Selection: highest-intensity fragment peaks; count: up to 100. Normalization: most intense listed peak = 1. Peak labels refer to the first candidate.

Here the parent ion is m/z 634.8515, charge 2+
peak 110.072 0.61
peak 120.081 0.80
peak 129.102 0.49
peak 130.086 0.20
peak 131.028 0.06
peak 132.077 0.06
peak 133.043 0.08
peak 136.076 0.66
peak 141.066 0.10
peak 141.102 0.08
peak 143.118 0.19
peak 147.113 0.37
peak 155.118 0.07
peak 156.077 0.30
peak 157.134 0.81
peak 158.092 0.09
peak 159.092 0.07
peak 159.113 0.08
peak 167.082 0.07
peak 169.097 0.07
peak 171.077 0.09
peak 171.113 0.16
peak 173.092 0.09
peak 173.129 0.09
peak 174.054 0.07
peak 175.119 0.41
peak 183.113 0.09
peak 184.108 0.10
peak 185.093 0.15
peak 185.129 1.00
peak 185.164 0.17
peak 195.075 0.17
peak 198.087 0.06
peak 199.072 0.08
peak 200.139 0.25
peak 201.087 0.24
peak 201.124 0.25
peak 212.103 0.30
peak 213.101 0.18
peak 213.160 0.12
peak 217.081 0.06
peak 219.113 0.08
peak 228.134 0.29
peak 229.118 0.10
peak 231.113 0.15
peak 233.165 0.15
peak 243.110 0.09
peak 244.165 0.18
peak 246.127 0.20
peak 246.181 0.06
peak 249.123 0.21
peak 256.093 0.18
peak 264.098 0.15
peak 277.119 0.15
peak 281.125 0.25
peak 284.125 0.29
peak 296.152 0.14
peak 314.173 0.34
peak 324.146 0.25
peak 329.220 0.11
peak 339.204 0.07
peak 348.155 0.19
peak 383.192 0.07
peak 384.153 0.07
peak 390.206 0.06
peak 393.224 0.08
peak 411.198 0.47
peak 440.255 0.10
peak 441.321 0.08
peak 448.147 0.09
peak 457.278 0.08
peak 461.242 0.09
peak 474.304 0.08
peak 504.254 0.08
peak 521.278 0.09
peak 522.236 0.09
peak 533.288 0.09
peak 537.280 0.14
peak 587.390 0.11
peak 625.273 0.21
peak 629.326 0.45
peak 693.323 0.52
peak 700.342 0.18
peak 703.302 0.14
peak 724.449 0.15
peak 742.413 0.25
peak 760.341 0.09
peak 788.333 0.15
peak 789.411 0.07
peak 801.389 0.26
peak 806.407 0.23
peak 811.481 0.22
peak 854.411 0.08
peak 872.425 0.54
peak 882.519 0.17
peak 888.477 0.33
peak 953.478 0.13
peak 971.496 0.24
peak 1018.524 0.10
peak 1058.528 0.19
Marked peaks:
110.072	H immonium
141.066	b2-H2O
158.092	y1-NH3
175.119	y1
256.093	b3-H2O
457.278	y4-NH3
474.304	y4
587.390	y5
724.449	y6
811.481	y7
882.519	y8
Putative peptide: GTDLASHLVSIR
Confidence in the match: fairly high
Alternatives: none close
Mods: none; Formula: C54H93N17O18; Calculated monoisotopic mass: 1267.6884 Da; Precursor mass error: -0.0 ppm; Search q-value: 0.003; Precursor neutral mass: 1267.688 Da; Order taken from the database: G1-L4, V9-I11

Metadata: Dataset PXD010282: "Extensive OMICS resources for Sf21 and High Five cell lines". Organisms in this study: Spodoptera frugiperda and Trichoplusia ni. The sample: strain: Sf21; material: cells; extract: tryptic peptides, high pH reversed-phase prefractionated; method: MaxQuant Andromeda peak list, HCD FTMS. Protein digestion was performed with trypsin. Multiply charged fragments may be listed at their singly charged m/z, since the data were charge-deconvoluted.